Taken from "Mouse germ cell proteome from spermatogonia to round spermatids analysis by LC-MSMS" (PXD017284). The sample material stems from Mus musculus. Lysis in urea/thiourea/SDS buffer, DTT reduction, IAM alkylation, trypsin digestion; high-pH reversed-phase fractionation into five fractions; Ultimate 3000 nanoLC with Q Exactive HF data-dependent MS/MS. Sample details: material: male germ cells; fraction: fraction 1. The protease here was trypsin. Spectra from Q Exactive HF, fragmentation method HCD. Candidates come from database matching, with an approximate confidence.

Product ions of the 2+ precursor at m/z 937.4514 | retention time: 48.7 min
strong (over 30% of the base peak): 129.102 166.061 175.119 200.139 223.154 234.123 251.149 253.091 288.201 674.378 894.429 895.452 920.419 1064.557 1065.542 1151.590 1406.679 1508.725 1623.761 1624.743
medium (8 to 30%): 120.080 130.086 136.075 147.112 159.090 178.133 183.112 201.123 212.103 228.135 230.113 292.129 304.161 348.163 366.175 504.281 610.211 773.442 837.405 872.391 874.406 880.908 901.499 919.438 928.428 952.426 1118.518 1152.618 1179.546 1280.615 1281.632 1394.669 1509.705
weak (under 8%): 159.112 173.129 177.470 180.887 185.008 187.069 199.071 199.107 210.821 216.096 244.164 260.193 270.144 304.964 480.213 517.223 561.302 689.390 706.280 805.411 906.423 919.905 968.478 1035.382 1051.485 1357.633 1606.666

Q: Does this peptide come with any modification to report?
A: Nope.

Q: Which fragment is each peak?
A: 136.075 (imm(Y)) | 175.119 (y1) | 223.154 (a2) | 251.149 (b2) | 288.201 (y2) | 348.163 (b3-H2O) | 366.175 (b3) | 480.213 (b4) | 504.281 (y4) | 674.378 (y6) | 706.280 (b6-NH3) | 773.442 (y7) | 872.391 (y15-NH3(2+)) | 880.908 (y15(2+)) | 901.499 (y8) | 928.428 (prec-H2O(2+)) | 1064.557 (y9) | 1151.590 (y10) | 1280.615 (y11) | 1394.669 (y12) | 1508.725 (y13) | 1623.761 (y14)

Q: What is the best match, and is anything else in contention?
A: IHDNNESYQVGLSELR
Confidence: 99%
Next best: none

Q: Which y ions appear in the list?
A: y1, y2, y4, y6, y7, y8, y9, y10, y11, y12, y13, y14 and y15.